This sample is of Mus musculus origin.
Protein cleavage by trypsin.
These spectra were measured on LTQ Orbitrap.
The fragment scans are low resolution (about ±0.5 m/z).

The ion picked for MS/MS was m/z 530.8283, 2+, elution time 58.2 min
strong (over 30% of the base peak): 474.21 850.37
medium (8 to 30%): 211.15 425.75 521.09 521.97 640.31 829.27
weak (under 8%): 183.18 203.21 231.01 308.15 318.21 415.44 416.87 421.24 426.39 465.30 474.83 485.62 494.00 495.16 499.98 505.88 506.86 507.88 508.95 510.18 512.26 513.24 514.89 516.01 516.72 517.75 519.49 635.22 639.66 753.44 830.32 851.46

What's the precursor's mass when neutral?
1059.642 Da [(m/z − 1.00728) × 2].

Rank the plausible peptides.
LPPILTSASR[Label:13C(6)] [99%]

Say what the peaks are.
183.18 a(2), 211.15 b(2), 308.15 b(3), 421.24 b(4), 425.75 y(8)²⁺, 474.21 y(9)²⁺, 635.22 b(6), 640.31 y(6), 753.44 y(7), 850.37 y(8), 851.46 y(8)+i

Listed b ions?
b2, b3, b4 and b6.

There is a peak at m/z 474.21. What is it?
At m/z 474.21 the ion is y(9)²⁺, which denotes the last 9 residues (PPILTSASR), charge 2+.